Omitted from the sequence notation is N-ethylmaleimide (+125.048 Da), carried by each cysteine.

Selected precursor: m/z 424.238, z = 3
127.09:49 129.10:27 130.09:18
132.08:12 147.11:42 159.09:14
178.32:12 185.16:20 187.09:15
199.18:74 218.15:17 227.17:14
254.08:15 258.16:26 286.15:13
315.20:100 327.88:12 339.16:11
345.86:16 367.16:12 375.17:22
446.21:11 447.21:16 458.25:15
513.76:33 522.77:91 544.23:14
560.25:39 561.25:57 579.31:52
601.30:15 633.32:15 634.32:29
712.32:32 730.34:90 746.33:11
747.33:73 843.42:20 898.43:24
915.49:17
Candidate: LIESELRDPAK
Estimated confidence: confident
Also possible: none in contention
Mods: none | Monoisotopic mass: 1269.6929 Da | Share of listed intensity explained: 42% | Bonds covered: 6 of 10 | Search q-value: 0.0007 | Protein: BY PROTMAP: gi|342321575|gb|EGU13508.1| Thioredoxin-like protein 5 [Rhodotorula glutinis ATCC 204091] (FGENESH: predicted gene_8.179, A0A0K3CHP2)
Annotation: y3 (315.20), y9^2+ (522.77), a2 (199.18), y10^2+ (579.31), y1 (147.11), y9-18^2+ (513.76), y1-18 (129.10), y1-17 (130.09), y8 (915.49), y2 (218.15), y8^2+ (458.25), b2 (227.17)

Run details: Species listed for the study: Yarrowia lipolytica and Rhodotorula toruloides. Sample details: strain: IFO0880; material: cells; method: label-free data-dependent acquisition, Orbitrap Fusion Lumos. The protease here was trypsin. The peptide ions were fragmented by HCD.